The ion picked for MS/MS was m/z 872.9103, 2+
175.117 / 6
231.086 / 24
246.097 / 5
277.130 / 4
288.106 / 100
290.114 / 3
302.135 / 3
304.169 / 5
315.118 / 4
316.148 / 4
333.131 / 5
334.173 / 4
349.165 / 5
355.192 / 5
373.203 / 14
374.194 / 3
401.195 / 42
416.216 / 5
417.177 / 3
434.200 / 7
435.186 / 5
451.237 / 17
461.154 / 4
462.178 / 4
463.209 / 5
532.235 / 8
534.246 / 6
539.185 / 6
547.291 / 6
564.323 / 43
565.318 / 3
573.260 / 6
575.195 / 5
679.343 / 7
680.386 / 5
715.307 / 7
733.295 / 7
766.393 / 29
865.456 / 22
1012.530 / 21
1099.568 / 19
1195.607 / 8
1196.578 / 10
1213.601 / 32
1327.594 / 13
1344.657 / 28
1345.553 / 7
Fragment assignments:
175.117	y1 +R
304.169	y2 +E
451.237	y3 +F
564.323	y4 +I
679.343	y5 +D
766.393	y6 +S
865.456	y7 +V
1012.530	y8 +F
1099.568	y9 +S
1213.601	y10 +N
1344.657	y11 +M
231.086	b2 +[+27.9949]-AM
288.106	b3 +G
401.195	b4 +I
532.235	b5 +M
733.295	b7 +NS
434.200	y3-NH3
547.291	y4-NH3
1195.607	y10-H2O
1196.578	y10-NH3
1327.594	y11-NH3
715.307	b7-H2O
246.097	internal-MN
302.135	internal-VSD
315.118	internal-MNS-H2O
333.131	internal-MNS
565.318	y4 13C
ID: [+27.9949]-AMGIMNSFVSDIFER - 90%
Modifications: formylation on the N-terminus
Chemical formula: C76H117N19O24S2
Monoisotopic mass: 1743.7960 Da
Mass error: +5.7 ppm
Share of listed intensity explained: 82%
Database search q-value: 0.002

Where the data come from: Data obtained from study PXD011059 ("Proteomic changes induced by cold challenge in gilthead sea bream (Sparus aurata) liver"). The sample material stems from Sparus aurata. Conditions of this sample: material: liver (pool of three fish); time: t1 (end of 4-week cooling to 11 °C); medium: experimental feed formulation; setting: recirculating aquaculture system tanks; extract: urea/thiourea/CHAPS protein extract, filter-aided tryptic digest. The sample was digested using trypsin. Spectrometer: Q-Tof Ultima.